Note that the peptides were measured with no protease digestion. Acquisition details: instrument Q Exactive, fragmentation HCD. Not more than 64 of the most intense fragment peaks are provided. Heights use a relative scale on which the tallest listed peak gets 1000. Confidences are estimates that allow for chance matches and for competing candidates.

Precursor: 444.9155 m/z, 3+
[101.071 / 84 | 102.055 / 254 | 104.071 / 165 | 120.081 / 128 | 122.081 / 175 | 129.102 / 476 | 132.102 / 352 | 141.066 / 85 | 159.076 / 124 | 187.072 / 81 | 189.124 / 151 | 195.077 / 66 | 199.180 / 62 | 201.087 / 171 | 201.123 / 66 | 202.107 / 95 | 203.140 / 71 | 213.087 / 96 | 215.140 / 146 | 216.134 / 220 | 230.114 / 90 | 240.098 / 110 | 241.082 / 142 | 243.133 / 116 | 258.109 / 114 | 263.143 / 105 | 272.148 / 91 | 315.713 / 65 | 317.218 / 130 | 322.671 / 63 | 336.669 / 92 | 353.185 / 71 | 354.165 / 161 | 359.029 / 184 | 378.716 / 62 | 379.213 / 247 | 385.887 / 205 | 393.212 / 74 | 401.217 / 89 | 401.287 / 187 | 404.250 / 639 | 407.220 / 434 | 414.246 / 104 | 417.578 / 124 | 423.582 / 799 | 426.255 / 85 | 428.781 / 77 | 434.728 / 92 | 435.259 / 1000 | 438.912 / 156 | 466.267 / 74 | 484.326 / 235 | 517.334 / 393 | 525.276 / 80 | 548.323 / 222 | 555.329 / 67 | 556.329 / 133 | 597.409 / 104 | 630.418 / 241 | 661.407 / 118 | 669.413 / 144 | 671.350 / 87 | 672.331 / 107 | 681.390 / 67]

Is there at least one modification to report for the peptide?
Yes, the peptide bears oxidation on M7.

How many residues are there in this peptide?
A total of 10 residues.

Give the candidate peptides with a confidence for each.
REKEELM[+15.9949]LRL
P(correct): 99%

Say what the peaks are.
102.055  E immonium
132.102  y1
263.143  b4-H2O^2
272.148  b4^2
336.669  b5^2
393.212  b6^2
401.287  y3
414.246  b3
423.582  precursor-CH4SO^3
438.912  precursor-H2O^3
484.326  y4-CH4SO
525.276  b4-H2O
548.323  y4
597.409  y5-CH4SO
661.407  y5
672.331  b5
Likely co-fragmented peptide: QELLSKGL, 2+, precursor 444.26. Ions: y2 189.124, b2 258.109, y3 317.218, y4 404.250, y5 517.334, y6 630.418